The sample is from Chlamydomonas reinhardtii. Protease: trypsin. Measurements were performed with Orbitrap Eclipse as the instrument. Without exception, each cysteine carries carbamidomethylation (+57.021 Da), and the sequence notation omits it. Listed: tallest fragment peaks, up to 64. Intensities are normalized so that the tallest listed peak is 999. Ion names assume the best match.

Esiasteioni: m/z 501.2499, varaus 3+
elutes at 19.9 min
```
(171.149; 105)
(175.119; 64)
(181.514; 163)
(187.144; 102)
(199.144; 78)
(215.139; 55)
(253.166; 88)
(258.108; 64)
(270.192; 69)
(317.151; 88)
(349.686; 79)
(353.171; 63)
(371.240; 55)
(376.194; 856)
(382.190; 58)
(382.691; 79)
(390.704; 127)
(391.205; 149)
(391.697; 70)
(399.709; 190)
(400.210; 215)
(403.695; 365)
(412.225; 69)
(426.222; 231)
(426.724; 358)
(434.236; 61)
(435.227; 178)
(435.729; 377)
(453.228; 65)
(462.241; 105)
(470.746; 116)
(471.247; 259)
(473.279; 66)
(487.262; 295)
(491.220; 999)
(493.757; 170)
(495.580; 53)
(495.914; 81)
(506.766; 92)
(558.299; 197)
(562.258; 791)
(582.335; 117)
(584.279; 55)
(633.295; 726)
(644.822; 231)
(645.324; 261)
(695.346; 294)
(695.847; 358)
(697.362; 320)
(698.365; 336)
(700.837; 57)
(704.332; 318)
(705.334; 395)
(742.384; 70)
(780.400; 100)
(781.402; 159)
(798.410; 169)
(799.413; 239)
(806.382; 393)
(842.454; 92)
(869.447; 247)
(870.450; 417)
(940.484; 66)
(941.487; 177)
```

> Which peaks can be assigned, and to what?
175.12 y1; 376.19 y4; 491.22 y5; 562.26 y6; 633.30 y7; 317.15 y7 2+; 704.33 y8; 270.19 b2; 371.24 b3; 582.34 b5; 697.36 b6; 798.41 b7; 399.71 b7 2+; 869.45 b8; 435.23 b8 2+; 940.48 b9; 470.75 b9 2+; 253.17 b2-NH3; 780.40 b7-H2O; 390.70 b7-H2O 2+; 426.22 b8-H2O 2+; 258.11 int AAD

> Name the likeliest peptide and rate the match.
LRTPNDTAAADGSGR (prob. 0.99)

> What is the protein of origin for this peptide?
Uncharacterized protein (CHLRE_10g423600v5, A0A2K3D9D5), residues 1668 to 1682.